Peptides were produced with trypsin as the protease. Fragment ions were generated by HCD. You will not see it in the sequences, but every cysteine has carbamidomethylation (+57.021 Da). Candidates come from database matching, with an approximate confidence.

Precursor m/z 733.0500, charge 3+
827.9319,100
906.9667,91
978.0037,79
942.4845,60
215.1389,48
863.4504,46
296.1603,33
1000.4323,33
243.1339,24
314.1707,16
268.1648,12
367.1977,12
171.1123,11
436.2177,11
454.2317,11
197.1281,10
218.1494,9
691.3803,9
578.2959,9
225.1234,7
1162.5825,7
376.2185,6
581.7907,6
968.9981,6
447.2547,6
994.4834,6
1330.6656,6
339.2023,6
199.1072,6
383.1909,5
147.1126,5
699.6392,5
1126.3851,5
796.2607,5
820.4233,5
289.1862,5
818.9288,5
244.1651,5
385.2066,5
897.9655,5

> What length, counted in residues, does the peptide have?
Length: 23 residues.

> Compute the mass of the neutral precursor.
Multiplying (m/z − 1.00728) by 3 gives a neutral mass of 2196.128 Da.

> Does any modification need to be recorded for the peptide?
None to report.

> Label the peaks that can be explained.
147.1126 y1
218.1494 y2
289.1862 y3
376.2185 y4
447.2547 y5
578.2959 y6
691.3803 y7
820.4233 y8
454.2317 y9 2+
994.4834 y10
1162.5825 y12
581.7907 y12 2+
1330.6656 y14
827.9319 y17 2+
863.4504 y18 2+
906.9667 y19 2+
942.4845 y20 2+
978.0037 y21 2+
243.1339 b2
314.1707 b3
385.2066 b4
818.9288 y17-H2O 2+
897.9655 y19-H2O 2+
968.9981 y21-H2O 2+
225.1234 b2-H2O
296.1603 b3-H2O
367.1977 b4-H2O
215.1389 a2

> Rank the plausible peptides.
ELAASAPARPAPASSEIMASAAK
Assignment confidence: confident
Also possible: none close

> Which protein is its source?
E3 ubiquitin-protein ligase Topors (TOPORS, Q9NS56), residues 51 to 73.

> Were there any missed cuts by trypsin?
Zero missed sites.